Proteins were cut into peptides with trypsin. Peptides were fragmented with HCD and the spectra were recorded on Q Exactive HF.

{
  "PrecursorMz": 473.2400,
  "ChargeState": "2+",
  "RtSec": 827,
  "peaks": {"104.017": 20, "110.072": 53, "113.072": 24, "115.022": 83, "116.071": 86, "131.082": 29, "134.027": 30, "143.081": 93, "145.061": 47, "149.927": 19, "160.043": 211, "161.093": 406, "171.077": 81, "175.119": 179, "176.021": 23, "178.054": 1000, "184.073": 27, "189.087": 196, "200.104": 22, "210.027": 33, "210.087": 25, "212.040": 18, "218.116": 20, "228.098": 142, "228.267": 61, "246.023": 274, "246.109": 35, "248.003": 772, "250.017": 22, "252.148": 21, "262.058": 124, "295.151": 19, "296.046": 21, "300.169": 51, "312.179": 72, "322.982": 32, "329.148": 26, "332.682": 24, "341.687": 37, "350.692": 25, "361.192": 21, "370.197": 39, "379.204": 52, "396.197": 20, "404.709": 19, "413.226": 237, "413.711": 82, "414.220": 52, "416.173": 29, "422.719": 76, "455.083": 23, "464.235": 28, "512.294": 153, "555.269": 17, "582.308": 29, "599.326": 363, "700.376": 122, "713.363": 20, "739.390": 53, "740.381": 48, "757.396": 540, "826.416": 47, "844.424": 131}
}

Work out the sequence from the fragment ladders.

The precursor m/z of 473.2400 at charge 2+ translates to a neutral mass of 944.465 Da.

y ions read from the C-terminal end; the starting point is water plus a proton (19.018):
y1 175.119: +156.101 = R
y2 312.179: +137.060 = H
y3 413.226: +101.047 = T
y4 512.294: +99.068 = V
y5 599.326: +87.032 = S
y6 700.376: +101.050 = T
y7 757.396: +57.020 = G
y8 844.424: +87.028 = S
MH+ - last y ion: 101.05 = T

b ladder (N-terminus first), start = proton (1.007):
b2 189.087: +188.080 = a gap that may be G + M, or S + T (this step gives no order)
b3 246.109: +57.022 = G

The matched sequence, TSGTSVTHR, has a theoretical mass of 944.468 Da.

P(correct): 99%
Interpreted peaks: 110.072 -> H immonium | 145.061 -> internal SG | 161.093 -> a2 | 171.077 -> b2-H2O | 175.119 -> y1 | 189.087 -> b2 | 218.116 -> a3 | 228.098 -> b3-H2O | 246.109 -> b3 | 295.151 -> y2-NH3 | 300.169 -> y5++ | 312.179 -> y2 | 329.148 -> b4-H2O | 341.687 -> y6-H2O++ | 350.692 -> y6++ | 370.197 -> y7-H2O++ | 379.204 -> y7++ | 396.197 -> y3-NH3 | 413.226 -> y3 | 413.711 -> y8-H2O++ | 422.719 -> y8++ | 464.235 -> p-H2O++ | 512.294 -> y4 | 599.326 -> y5 | 700.376 -> y6 | 739.390 -> y7-H2O | 757.396 -> y7 | 826.416 -> y8-H2O | 844.424 -> y8